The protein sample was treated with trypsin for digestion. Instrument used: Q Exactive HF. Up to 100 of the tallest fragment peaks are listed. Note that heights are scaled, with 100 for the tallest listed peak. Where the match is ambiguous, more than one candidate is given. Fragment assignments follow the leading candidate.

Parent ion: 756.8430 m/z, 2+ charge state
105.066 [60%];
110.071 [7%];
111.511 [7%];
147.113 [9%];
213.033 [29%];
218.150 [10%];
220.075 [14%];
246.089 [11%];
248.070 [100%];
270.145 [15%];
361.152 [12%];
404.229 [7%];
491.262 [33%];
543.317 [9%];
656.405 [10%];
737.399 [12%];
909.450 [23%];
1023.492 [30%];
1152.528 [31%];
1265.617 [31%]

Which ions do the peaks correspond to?
y1 at 147.113; y2 at 218.150; a2 at 220.075; b2 at 248.070; b3 at 361.152; y3 at 404.229; y4 at 491.262; y6 at 737.399; y8 at 909.450; y9 at 1023.492; y10 at 1152.528; y11 at 1265.617

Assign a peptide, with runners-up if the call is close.
SC(+57.02)IENGDFVSWAK (99%)

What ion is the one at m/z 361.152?
m/z 361.152 is identified as b3, representing the first 3 residues (SCI), charge 1+.

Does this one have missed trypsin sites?
None were missed.